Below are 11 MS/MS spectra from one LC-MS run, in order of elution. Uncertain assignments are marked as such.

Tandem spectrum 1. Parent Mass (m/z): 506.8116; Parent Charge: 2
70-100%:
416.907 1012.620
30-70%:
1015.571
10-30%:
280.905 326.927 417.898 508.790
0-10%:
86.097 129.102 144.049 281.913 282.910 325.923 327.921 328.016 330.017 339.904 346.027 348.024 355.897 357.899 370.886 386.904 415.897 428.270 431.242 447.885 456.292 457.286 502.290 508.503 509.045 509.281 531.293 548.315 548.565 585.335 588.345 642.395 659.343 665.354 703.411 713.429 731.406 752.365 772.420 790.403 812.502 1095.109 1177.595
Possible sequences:
  VTVKEAIPR [90%]
PTMs: none
Monoisotopic mass: 1011.6077 Da
Fragment annotation: 456.292 (y4), 585.335 (y5), 713.429 (y6), 812.502 (y7), 1012.620 (p), 86.097 (imm L/I)

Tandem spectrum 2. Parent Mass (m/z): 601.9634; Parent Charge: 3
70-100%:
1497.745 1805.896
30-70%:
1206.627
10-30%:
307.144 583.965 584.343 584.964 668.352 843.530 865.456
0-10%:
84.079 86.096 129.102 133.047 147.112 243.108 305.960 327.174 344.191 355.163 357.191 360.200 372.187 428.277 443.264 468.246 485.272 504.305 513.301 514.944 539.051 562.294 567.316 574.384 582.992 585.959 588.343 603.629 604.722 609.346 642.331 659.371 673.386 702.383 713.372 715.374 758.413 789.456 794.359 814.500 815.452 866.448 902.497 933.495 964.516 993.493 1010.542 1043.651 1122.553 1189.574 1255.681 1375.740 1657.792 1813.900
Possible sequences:
  RLEARPTADLC[+57.0215]VDC[+57.0215]K [90%]
PTMs: carbamidomethylation on C11 and carbamidomethylation on C14
Monoisotopic mass: 1802.8767 Da
Fragment annotation: 147.112 (y1), 307.144 (y2), 794.359 (y6), 1010.542 (b9), 642.331 (b11(2+)), 1497.745 (b13), 1657.792 (b14), 129.102 (y1-H2O), 609.346 (b5-NH3), 993.493 (b9-NH3), 357.191 (internal-EAR), 86.096 (imm L/I)

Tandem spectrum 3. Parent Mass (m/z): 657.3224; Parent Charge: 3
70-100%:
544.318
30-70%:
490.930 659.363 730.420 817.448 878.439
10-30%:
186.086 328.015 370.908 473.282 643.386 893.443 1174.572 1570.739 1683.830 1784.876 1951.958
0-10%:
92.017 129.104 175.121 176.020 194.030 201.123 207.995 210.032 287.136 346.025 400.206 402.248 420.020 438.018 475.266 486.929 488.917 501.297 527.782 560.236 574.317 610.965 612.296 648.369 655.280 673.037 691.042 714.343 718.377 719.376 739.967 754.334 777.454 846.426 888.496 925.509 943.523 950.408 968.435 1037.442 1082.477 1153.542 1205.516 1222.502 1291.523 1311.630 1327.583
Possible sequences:
  ANTLC[+57.0215]VHGDNASSVAAVQR [99%]
PTMs: carbamidomethylation on C5
Monoisotopic mass: 1968.9436 Da
Fragment annotation: 175.121 (y1), 402.248 (y3), 473.282 (y4), 544.318 (y5), 643.386 (y6), 730.420 (y7), 817.448 (y8), 888.496 (y9), 1174.572 (y12), 1311.630 (y13), 1570.739 (y15), 1683.830 (y16), 1784.876 (y17), 186.086 (b2), 287.136 (b3), 968.435 (b9), 1082.477 (b10), 1327.583 (b13), 950.408 (b9-H2O), 655.280 (b13-H2O(2+))

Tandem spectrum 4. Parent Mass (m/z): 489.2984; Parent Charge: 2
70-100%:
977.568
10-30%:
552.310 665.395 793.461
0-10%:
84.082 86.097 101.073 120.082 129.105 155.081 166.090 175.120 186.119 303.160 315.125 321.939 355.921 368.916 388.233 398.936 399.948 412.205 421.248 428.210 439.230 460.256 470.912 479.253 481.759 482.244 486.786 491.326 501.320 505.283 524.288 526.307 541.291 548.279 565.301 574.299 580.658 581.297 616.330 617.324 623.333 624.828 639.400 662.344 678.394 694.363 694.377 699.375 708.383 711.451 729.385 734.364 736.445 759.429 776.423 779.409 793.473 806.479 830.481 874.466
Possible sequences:
  ALGPITHIR [90%]
PTMs: none
Monoisotopic mass: 976.5818 Da
Fragment annotation: 175.120 (y1), 526.307 (y4), 639.400 (y5), 736.445 (y6), 793.473 (y7), 388.233 (y7-H2O(2+)), 86.097 (imm L/I)

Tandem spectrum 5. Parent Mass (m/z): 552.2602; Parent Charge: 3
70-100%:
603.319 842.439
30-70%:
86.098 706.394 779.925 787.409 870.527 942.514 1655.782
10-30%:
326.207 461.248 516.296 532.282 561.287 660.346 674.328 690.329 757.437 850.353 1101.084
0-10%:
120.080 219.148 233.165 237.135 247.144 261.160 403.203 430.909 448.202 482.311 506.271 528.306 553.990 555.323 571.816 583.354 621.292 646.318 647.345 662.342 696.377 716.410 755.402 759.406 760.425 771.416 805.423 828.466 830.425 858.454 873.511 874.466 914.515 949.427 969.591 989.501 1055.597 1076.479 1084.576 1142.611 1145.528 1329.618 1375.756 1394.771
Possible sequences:
  ESQHPLLC[+57.0215]EIEKDG [90%]
PTMs: carbamidomethylation on C8
Monoisotopic mass: 1653.7668 Da
Fragment annotation: 448.202 (y4), 561.287 (y5), 690.329 (y6), 850.353 (y7), 805.423 (b7), 674.328 (b6-H2O), 787.409 (b7-H2O), 1076.479 (b9-H2O), 86.098 (imm L/I)

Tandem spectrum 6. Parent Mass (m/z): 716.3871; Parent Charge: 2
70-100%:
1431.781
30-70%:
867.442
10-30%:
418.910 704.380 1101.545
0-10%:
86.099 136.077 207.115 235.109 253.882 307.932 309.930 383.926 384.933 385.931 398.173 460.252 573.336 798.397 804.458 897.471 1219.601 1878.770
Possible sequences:
  VLGDGWTAITKDR [60%]
  another sequence or form [40%]
Fragment annotation: 804.458 (y7), 1219.601 (y11)

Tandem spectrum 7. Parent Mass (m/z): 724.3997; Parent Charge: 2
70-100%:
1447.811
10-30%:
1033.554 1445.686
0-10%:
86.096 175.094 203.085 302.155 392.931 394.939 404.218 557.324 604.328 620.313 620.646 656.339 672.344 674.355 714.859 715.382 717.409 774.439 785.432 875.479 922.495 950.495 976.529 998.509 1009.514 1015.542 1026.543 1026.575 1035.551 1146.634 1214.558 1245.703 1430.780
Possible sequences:
  AMVIGTTGLTVEQK [90%]
PTMs: none
Monoisotopic mass: 1446.7752 Da
Fragment annotation: 404.218 (y3), 604.328 (y5), 717.409 (y6), 774.439 (y7), 875.479 (y8), 976.529 (y9), 1033.554 (y10), 1146.634 (y11), 1245.703 (y12), 203.085 (b2), 302.155 (b3), 674.355 (b7), 1015.542 (y10-H2O), 656.339 (b7-H2O), 1026.575 (b11-H2O), 715.382 (p-H2O(2+)), 86.096 (imm L/I)

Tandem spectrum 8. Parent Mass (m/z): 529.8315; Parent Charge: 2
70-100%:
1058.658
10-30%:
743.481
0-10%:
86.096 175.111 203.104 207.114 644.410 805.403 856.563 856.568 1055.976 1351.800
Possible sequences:
  TTLVDKLLR [90%]
PTMs: none
Monoisotopic mass: 1057.6495 Da
Fragment annotation: 644.410 (y5), 743.481 (y6), 856.563 (y7), 203.104 (b2), 175.111 (a2), 1058.658 (p), 86.096 (imm L/I)

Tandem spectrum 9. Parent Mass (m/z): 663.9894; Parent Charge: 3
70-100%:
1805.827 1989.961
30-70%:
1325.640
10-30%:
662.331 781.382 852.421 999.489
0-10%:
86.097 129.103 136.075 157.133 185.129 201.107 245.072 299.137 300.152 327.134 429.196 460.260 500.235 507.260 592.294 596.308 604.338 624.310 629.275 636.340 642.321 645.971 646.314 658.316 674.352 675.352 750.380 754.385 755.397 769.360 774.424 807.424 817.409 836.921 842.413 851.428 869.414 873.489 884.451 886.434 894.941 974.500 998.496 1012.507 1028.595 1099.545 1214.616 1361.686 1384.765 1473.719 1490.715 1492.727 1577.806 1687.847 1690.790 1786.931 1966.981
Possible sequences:
  ALDEAEFSQLPDVDRER [99%]
PTMs: none
Monoisotopic mass: 1988.9439 Da
Fragment annotation: 460.260 (y3), 674.352 (y5), 886.434 (y7), 1214.616 (y10), 1361.686 (y11), 1490.715 (y12), 781.382 (y13(2+)), 1690.790 (y14), 1805.827 (y15), 185.129 (b2), 300.152 (b3), 429.196 (b4), 500.235 (b5), 629.275 (b6), 869.414 (y7-NH3), 157.133 (a2), 658.316 (p-NH3(3+)), 86.097 (imm L/I)

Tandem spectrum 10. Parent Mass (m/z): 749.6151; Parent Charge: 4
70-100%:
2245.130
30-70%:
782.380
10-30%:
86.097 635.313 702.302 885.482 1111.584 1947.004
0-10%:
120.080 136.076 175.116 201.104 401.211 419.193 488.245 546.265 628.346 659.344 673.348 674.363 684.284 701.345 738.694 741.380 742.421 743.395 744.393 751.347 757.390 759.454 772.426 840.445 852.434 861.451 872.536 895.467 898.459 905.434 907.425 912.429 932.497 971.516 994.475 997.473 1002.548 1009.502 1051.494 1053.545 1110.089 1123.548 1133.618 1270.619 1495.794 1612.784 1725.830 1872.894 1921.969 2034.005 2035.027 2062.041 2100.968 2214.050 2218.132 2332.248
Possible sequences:
  MMRPGEPPTKDAAETLFNNLFFSPER [90%]
PTMs: none
Monoisotopic mass: 2994.4368 Da
Fragment annotation: 175.116 (y1), 401.211 (y3), 488.245 (y4), 635.313 (y5), 782.380 (y6), 895.467 (y7), 1009.502 (y8), 1123.548 (y9), 1270.619 (y10), 419.193 (b3), 702.302 (b6), 997.473 (b9), 1725.830 (b16), 1872.894 (b17), 2100.968 (b19), 2214.050 (b20), 738.694 (b20(3+)), 684.284 (b6-H2O), 86.097 (imm L/I), 120.080 (imm F)

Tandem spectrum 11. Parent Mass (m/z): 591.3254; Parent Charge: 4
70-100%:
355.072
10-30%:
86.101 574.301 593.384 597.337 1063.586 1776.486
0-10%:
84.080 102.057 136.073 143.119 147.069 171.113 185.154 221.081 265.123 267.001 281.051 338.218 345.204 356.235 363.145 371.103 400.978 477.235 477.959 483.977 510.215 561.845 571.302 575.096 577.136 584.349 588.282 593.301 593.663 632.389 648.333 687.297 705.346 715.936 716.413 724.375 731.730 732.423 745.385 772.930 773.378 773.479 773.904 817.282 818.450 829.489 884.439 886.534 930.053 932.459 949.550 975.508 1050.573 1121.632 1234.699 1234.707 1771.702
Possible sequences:
  GIEYELLNPVLATFDLEKLGK [90%]
PTMs: none
Monoisotopic mass: 2361.2832 Da
Fragment annotation: 949.550 (y8), 1050.573 (y9), 1121.632 (y10), 1234.707 (y11), 772.930 (y14(2+)), 829.489 (y15(2+)), 171.113 (b2), 705.346 (b6), 932.459 (b8), 143.119 (a2), 84.080 (imm K-NH3), 136.073 (imm Y)

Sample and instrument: Sample origin: Pseudomonas fluorescens. Cultures grown 24 h in BHI broth, pelleted; whole-cell lysates urea-denatured, cysteines alkylated with iodoacetamide, trypsin digested; nanoLC-MS/MS on TripleTOF 6600 with information-dependent acquisition, ProteinPilot search against UniProt P. fluorescens. Sample details: material: cells; medium: BHI broth; time: 24 h growth; extract: whole-cell lysate, tryptic digest. Digested with trypsin. Mass spectrometer: TripleTOF 6600.